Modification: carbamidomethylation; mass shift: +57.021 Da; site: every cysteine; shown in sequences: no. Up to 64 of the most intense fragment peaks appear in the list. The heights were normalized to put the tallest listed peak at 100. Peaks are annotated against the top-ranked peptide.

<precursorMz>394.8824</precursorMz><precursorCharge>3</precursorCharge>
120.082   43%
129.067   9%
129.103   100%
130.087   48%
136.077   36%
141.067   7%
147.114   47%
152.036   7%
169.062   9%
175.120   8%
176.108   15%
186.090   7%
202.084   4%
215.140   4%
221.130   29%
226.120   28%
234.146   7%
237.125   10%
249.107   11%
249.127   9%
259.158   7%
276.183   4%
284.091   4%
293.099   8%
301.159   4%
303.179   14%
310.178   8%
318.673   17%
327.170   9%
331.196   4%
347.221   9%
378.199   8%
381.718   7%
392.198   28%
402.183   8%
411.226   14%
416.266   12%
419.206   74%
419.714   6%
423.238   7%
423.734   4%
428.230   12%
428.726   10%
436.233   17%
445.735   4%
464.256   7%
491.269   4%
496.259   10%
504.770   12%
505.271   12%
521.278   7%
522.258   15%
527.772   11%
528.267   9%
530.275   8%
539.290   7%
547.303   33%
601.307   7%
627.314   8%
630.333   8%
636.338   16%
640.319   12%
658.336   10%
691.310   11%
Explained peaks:
* 147.114 = y(1)
* 310.178 = y(2)
* 411.226 = y(3)
* 539.290 = y(4)
* 636.338 = y(5)
* 318.673 = y(5)²⁺
* 419.206 = b(3)
* 547.303 = b(4)
* 129.103 = y(1)-H2O
* 130.087 = y(1)-NH3
* 521.278 = y(4)-H2O
* 522.258 = y(4)-NH3
* 402.183 = b(3)-NH3
* 530.275 = b(4)-NH3
* 378.199 = b(6)-NH3²⁺
* 428.230 = b(7)-H2O²⁺
* 428.726 = b(7)-NH3²⁺
* 276.183 = a(2)
* 226.120 = internal-PQ
* 327.170 = internal-PQT
* 120.082 = immonium F
* 136.077 = immonium Y
Assignment: RFDKPQTYK
Assignment confidence: confident
Elemental formula: C54H83N15O15 | Precursor mass error: +5.1 ppm | Share of listed intensity explained: 58% | Bonds covered: 6 of 8 | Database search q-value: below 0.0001 | Precursor neutral mass: 1181.625 Da

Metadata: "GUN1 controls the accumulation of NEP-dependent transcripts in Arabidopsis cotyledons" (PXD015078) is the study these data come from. Organism: Arabidopsis thaliana. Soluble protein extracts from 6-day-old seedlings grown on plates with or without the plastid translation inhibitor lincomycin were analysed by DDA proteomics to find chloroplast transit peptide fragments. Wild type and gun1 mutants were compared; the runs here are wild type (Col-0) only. Peptides were produced with trypsin as the protease. MS instrument: Q Exactive.